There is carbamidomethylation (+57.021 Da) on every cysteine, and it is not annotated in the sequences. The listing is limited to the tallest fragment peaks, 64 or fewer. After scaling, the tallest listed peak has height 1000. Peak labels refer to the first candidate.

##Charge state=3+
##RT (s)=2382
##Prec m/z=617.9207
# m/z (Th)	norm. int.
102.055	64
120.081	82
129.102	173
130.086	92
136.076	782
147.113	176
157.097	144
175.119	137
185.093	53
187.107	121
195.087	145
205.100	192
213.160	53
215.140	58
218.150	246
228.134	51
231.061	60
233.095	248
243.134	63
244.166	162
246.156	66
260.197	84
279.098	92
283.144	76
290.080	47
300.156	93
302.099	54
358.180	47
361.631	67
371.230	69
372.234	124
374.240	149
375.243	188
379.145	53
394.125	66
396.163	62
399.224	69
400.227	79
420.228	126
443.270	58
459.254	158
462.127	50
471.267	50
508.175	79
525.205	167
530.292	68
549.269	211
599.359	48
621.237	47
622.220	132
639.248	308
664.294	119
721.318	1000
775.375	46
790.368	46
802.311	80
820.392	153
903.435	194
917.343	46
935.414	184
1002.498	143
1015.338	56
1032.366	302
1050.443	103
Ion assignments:
102.055 E immonium
129.102 y1-H2O+
130.086 y1-NH3+
136.076 Y immonium
147.113 y1+
157.097 int(VG)
195.087 b2+
231.061 int(DD)
260.197 y2+
279.098 int(YD)
290.080 int(EC)
302.099 int(GDE)
394.125 int(YDD)
396.163 b4+
420.228 y3+
462.127 int(GDEC)
508.175 b5-NH3+
525.205 b5+
549.269 y4+
621.237 b6-H2O+
622.220 b6-NH3+
639.248 b6+
664.294 y5+
721.318 y6+
802.311 b7+
820.392 y7+
917.343 b8+
935.414 y8+
1015.338 b9-NH3+
1032.366 b9+
1050.443 y9+
Top hit: GHSNENYDDVGDECLK
Confidence: almost certain
Chemical formula: C74H110N22O32S
Calculated mass: 1850.7377 Da
Precursor mass error: +1.4 ppm
Cleavages seen: 13 of 15
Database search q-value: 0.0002

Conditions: The biological source of the sample is Marchantia polymorpha. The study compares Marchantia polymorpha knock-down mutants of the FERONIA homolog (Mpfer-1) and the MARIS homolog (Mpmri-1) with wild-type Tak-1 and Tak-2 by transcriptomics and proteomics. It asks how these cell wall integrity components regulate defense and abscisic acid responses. For digestion, trypsin was used. Recorded with HCD fragmentation (instrument: Q Exactive Plus).